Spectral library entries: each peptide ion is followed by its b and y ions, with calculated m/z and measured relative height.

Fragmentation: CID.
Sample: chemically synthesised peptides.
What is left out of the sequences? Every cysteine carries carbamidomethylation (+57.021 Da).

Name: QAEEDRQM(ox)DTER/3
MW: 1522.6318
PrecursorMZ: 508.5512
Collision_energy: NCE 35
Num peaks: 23
175.119 1 y1
200.103 1 b2
304.162 1 y2
329.146 1 b3
334.139 1 y5²⁺
398.169 1 y6²⁺
405.209 2 y3
458.188 1 b4
476.219 7 y7²⁺
502.709 100 b8²⁺
520.236 4 y4
533.733 16 y8²⁺
560.222 1 b9²⁺
573.215 1 b5
598.254 10 y9²⁺
662.775 4 y10²⁺
667.272 3 y5
675.267 1 b11²⁺
698.294 2 y11²⁺
729.316 1 b6
795.330 1 y6
857.375 1 b7
951.431 1 y7

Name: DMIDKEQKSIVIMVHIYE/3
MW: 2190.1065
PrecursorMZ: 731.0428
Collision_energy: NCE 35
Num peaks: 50
247.075 9 b2
281.137 1 y4²⁺
302.144 1 b5²⁺
311.124 19 y2
360.159 5 b3
366.665 1 b6²⁺
396.191 2 y6²⁺
424.208 3 y3
430.695 1 b7²⁺
452.733 1 y7²⁺
475.186 4 b4
494.742 5 b8²⁺
502.268 3 y8²⁺
538.258 7 b9²⁺
558.810 2 y9²⁺
561.267 13 y4
594.800 19 b10²⁺
602.326 3 y10²⁺
603.281 5 b5
644.334 25 b11²⁺
660.335 23 y5
666.373 9 y11²⁺
700.876 12 b12²⁺
732.323 1 b6
766.397 12 b13²⁺
791.376 22 y6
794.924 5 y13²⁺
815.931 12 b14²⁺
858.971 11 y14²⁺
860.382 21 b7
884.460 61 b15²⁺
904.460 34 y7
916.485 15 y15²⁺
941.002 100 b16²⁺
973.027 11 y16²⁺
988.477 19 b8
1003.528 35 y8
1022.534 53 b17²⁺
1038.547 2 y17²⁺
1075.509 1 b9
1116.612 5 y9
1188.593 2 b10
1203.644 6 y10
1287.661 1 b11
1331.739 1 y11
1400.745 1 b12
1531.786 1 b13
1588.840 1 y13
1630.854 1 b14
1716.935 1 y14

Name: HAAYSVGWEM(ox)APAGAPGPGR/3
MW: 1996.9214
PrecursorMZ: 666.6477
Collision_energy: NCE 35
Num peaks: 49
209.103 1 b2
232.140 1 y2
242.137 7 y5²⁺
280.140 1 b3
306.167 1 y7²⁺
315.156 1 b6²⁺
329.193 3 y3
386.215 3 y4
390.212 32 y9²⁺
425.730 5 y10²⁺
436.706 2 b8²⁺
443.204 4 b4
483.267 70 y5
499.248 5 y11²⁺
501.227 2 b9²⁺
530.236 3 b5
554.305 8 y6
563.769 2 y12²⁺
574.745 15 b10²⁺
610.264 81 b11²⁺
611.326 37 y7
629.304 7 b6
658.790 23 b12²⁺
682.363 4 y8
685.320 11 y14²⁺
686.326 5 b7
694.309 18 b13²⁺
722.819 13 b14²⁺
734.854 2 y15²⁺
758.338 100 b15²⁺
778.370 4 y16²⁺
779.416 59 y9
806.864 4 b16²⁺
835.375 4 b17²⁺
850.453 5 y10
859.901 3 y17²⁺
872.405 7 b8
883.901 4 b18²⁺
895.420 1 y18²⁺
912.412 3 b19²⁺
930.939 1 y19²⁺
997.488 4 y11
1001.448 5 b9
1126.531 1 y12
1148.483 2 b10
1219.520 14 b11
1316.573 1 b12
1444.631 1 b14
1515.669 4 b15

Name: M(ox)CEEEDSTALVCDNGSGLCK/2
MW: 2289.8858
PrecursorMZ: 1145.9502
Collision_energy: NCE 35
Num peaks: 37
437.116 2 b3
477.249 2 y4
564.281 4 y5
566.159 5 b4
621.302 6 y6
647.300 1 y12²⁺
695.201 3 b5
735.345 16 y7
741.340 1 y14²⁺
810.228 12 b6
850.372 8 y8
863.375 1 y16²⁺
897.260 9 b7
927.896 1 y17²⁺
992.417 6 y18²⁺
998.308 6 b8
1010.403 100 y9
1069.345 17 b9
1072.432 3 y19²⁺
1109.471 59 y10
1182.429 20 b10
1222.555 40 y11
1281.497 32 b11
1293.593 24 y12
1394.640 15 y13
1441.528 5 b12
1481.672 20 y14
1556.555 5 b13
1596.699 11 y15
1670.598 1 b14
1725.742 4 y16
1727.619 1 b15
1814.651 3 b16
1854.784 3 y17
1871.673 1 b17
1983.827 2 y18
1984.757 3 b18